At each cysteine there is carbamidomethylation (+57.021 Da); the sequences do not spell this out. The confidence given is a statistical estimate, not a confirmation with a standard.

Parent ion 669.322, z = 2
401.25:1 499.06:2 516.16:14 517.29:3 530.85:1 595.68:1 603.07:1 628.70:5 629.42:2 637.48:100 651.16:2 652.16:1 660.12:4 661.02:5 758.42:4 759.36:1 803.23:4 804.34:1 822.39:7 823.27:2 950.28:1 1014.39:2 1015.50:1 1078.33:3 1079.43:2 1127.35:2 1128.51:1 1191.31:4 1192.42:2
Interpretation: RDEDSSLM(+15.99)QLK
Certainty: 99%
Chemical formula: C53H92N16O22S
Neutral mass: 1336.629 Da
Order not fixed by the main ion series: R1-D4, S5-L7
Fragment ions: 822.39 -> y7, 516.16 -> b4, 803.23 -> b7, 950.28 -> b8, 1078.33 -> b9, 1191.31 -> b10, 499.06 -> b4-17, 660.12 -> prec-18^2+, 517.29 -> b4 isotope, 823.27 -> y7 isotope, 1079.43 -> b9 isotope, 1192.42 -> b10 isotope

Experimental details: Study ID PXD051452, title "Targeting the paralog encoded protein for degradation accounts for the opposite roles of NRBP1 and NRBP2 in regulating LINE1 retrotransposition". The biological source of the sample is Homo sapiens. Sample conditions: strain: MCF-7; material: cells; extract: immunoprecipitate, in-gel trypsin digest. Enzyme: trypsin. The fragment scans are low resolution (about ±0.5 m/z).